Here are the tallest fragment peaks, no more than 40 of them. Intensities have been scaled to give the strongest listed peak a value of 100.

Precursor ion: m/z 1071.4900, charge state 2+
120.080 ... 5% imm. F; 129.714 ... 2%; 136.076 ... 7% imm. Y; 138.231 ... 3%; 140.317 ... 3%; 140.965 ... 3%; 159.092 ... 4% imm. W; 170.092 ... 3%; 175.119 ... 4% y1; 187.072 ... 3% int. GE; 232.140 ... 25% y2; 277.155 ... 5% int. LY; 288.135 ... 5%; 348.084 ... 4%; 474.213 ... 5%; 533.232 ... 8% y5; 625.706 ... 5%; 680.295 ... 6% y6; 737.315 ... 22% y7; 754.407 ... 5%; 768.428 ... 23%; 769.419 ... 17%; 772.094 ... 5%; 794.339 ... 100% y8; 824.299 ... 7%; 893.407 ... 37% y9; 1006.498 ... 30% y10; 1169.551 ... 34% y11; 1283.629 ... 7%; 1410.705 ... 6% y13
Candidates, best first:
* [+43.0058]-C[+57.0215]LWNDQLYLVGGFGEDGR (confident, 99%)
PTMs: carbamylation on the N-terminus and carbamidomethylation on C1
Elemental formula: C94H136N26O30S
Mass error: +0.8 ppm
Intensity explained: 75%
Source protein: Kelch domain-containing protein 9 (KLHDC9, Q8NEP7)
Protein positions: 320-337
Observed mass: 2140.965 Da
Order not fixed by the main ion series: C1-D5, Q6-L7, G14-D16

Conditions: Species sampled: Homo sapiens. Spectra were acquired by HCD fragmentation.